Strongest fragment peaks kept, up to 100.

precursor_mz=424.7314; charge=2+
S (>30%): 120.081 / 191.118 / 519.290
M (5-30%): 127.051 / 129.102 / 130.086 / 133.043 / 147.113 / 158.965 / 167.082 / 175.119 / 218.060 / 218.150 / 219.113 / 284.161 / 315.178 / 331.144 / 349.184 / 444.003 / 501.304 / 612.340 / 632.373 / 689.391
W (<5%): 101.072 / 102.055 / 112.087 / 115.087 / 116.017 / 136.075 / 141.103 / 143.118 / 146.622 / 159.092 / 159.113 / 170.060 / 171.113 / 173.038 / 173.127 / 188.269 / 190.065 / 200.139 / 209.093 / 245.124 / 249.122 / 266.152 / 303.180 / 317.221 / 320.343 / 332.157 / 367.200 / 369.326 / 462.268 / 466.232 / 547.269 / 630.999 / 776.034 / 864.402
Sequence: AFEPSVAK
Posterior probability: 0.98
PTMs: none; Formula: C39H61N9O12; Explained intensity: 48%; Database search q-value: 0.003; Source protein: Dipeptidase (HMPREF9195_00559, A0AA87NTU3)
Identified fragments: imm F = 120.081; a2 = 191.118; y5 = 501.304; y1 = 147.113; b2 = 219.113; y1-H2O = 129.102; y2 = 218.150; internal-PSV = 284.161; y6-H2O = 612.340; y1-NH3 = 130.086; internal-VA-CO = 143.118; internal-PSV-H2O = 266.152; y3 = 317.221; internal-VA = 171.113; imm E = 102.055; y2-H2O = 200.139

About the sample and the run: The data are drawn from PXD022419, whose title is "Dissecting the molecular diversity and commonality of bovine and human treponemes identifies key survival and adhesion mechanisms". Sample details: material: cell pellet. Cleavage enzyme: trypsin. Run on Q Exactive.